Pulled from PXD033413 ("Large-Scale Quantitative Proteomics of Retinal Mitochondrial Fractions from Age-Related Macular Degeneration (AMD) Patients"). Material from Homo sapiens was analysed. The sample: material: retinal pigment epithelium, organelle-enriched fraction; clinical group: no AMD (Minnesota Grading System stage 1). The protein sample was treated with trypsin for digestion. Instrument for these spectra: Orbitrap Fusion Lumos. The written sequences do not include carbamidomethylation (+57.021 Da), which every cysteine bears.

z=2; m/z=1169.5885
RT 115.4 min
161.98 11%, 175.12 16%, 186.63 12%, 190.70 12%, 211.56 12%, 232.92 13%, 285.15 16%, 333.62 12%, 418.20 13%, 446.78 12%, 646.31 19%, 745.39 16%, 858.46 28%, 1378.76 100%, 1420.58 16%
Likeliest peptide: GQVFDQNGNPLPNVIVEVQDR
Confidence in the match: fairly confident
Mods: none
Elemental formula: C101H160N30O34
Calculated mass: 2337.1713 Da
Matched intensity: 67%
Bond coverage: 7 of 20
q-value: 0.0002
Precursor neutral mass: 2337.162 Da
Order taken from the database: G1-V3, F4-N9, P10-V14, E17-V18, Q19-D20
Assigned peaks: 175.12 [y1]; 285.15 [b3]; 418.20 [y3]; 646.31 [y5]; 745.39 [y6]; 858.46 [y7]; 1378.76 [y12]